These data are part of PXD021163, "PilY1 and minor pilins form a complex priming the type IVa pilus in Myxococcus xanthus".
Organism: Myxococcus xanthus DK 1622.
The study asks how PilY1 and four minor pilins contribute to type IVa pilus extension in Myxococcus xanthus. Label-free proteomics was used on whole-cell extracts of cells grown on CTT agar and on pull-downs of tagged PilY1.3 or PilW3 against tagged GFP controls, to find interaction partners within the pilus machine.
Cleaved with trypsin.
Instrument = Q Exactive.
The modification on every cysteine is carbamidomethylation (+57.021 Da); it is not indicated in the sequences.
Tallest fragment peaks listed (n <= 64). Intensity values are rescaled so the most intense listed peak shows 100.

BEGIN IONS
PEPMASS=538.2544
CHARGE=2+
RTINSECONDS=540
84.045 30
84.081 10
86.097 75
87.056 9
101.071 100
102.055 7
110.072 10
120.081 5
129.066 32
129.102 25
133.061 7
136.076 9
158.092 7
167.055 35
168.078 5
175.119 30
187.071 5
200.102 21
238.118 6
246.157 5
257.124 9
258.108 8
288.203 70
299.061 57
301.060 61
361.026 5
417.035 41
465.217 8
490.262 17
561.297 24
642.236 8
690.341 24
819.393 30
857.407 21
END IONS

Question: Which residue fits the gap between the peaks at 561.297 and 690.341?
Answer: Gap 129.044: glutamate (E), residue mass 129.043.

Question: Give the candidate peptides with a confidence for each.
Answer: GAQEEASDLR (prob. 0.99)

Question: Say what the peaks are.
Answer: 101.071 [a2], 86.097 [Imm-L/I], 288.203 [y2], 129.066 [b2], 175.119 [y1], 84.045 [Imm-E-H2O], 561.297 [y5], 690.341 [y6], 200.102 [internal AQ], 490.262 [y4], 257.124 [b3], 465.217 [y8-H2O^2+], 258.108 [internal QE], 102.055 [Imm-E], 158.092 [y1-NH3]

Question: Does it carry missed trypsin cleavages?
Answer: Missed sites: 0.

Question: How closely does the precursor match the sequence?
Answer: Theoretical m/z 538.2544; mass error +0.1 ppm.

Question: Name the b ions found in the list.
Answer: b2 and b3.

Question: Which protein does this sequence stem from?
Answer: Adventurous gliding motility protein AgmK (agmK, Q1D2V1), residues 1623 to 1632.